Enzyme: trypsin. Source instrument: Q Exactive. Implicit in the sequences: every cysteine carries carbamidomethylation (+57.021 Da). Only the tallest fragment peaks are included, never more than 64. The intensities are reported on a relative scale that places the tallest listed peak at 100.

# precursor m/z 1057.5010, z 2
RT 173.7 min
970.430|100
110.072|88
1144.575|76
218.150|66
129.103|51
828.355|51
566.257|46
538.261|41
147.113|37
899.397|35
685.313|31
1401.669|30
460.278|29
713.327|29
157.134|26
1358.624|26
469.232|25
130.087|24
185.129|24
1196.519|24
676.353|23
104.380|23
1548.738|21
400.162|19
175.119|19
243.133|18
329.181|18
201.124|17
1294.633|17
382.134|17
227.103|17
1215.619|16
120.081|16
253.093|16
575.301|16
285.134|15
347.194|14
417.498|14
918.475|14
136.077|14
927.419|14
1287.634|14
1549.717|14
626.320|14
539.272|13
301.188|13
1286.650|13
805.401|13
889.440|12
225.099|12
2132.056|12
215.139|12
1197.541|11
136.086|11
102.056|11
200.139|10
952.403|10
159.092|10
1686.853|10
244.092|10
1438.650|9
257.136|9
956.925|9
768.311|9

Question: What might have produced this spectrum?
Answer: AIEDHFDAAPELETDLEAK (99%)

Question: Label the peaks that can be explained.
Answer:
147.113: y1
218.150: y2
347.194: y3
460.278: y4
575.301: y5
676.353: y6
805.401: y7
918.475: y8
1144.575: y10
1215.619: y11
1286.650: y12
1401.669: y13
1548.738: y14
185.129: b2
566.257: b5
713.327: b6
828.355: b7
899.397: b8
970.430: b9
1196.519: b11
1438.650: b13
129.103: y1-H2O
130.087: y1-NH3
200.139: y2-H2O
201.124: y2-NH3
329.181: y3-H2O
956.925: y17-NH3 2+
157.134: a2
538.261: a5
215.139: int IE-CO
225.099: int DH-CO
227.103: int PE
243.133: int IE
253.093: int DH
285.134: int HF
382.134: int EDH
400.162: int DHF
469.232: int PELE
102.056: immonium E
110.072: immonium H
120.081: immonium F

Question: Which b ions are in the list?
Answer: b2, b5, b6, b7, b8, b9, b11 and b13.